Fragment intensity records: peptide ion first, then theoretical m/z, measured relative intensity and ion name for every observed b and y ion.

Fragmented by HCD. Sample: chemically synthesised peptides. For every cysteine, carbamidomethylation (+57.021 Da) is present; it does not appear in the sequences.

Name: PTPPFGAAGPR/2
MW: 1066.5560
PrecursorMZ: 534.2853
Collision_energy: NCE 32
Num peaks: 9
199.108 4 b2
386.709 18 y8++
435.235 100 y9++
485.759 1 y10++
528.289 6 y6
675.357 7 y7
772.410 20 y8
869.463 17 y9
970.510 1 y10

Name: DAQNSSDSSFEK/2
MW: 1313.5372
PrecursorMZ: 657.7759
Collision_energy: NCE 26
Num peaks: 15
147.113 14 y1
187.071 32 b2
276.155 10 y2
315.130 21 b3
423.224 17 y3
429.173 13 b4
510.256 8 y4
516.205 13 b5
564.744 34 y10++
597.288 22 y5
712.315 24 y6
799.347 43 y7
886.379 61 y8
1000.422 100 y9
1128.480 7 y10

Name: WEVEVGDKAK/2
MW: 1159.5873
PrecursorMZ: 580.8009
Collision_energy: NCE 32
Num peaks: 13
147.113 7 y1
218.150 10 y2
316.129 69 b2
346.245 15 y3
415.198 12 b3
461.272 3 y4
518.293 30 y5
544.240 6 b4
617.362 35 y6
746.404 43 y7
845.473 100 y8
974.515 38 y9
1014.489 3 b9

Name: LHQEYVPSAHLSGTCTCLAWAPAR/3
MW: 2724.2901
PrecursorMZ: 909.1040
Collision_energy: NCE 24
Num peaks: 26
251.150 100 b2
343.209 20 y3
379.209 27 b3
414.246 20 y4
508.251 13 b4
581.786 27 b10++
600.325 13 y5
638.328 20 b11++
671.315 13 b5
671.362 7 y6
681.844 13 b12++
770.383 33 b6
850.903 13 y15++
891.417 13 b16++
978.464 73 y18++
1025.505 13 b9
1027.999 20 y19++
1063.493 13 b19++
1109.530 20 y20++
1156.533 7 b20++
1174.052 27 y21++
1192.052 13 b21++
1205.555 7 y10
1238.081 73 y22++
1363.625 13 y12
1450.657 20 y13

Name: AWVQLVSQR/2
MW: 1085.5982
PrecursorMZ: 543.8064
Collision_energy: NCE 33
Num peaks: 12
175.119 15 y1
258.124 100 b2
303.178 4 y2
357.192 9 b3
365.714 1 y6++
390.210 26 y3
485.251 3 b4
489.278 38 y4
598.335 3 b5
602.362 60 y5
730.421 91 y6
829.489 87 y7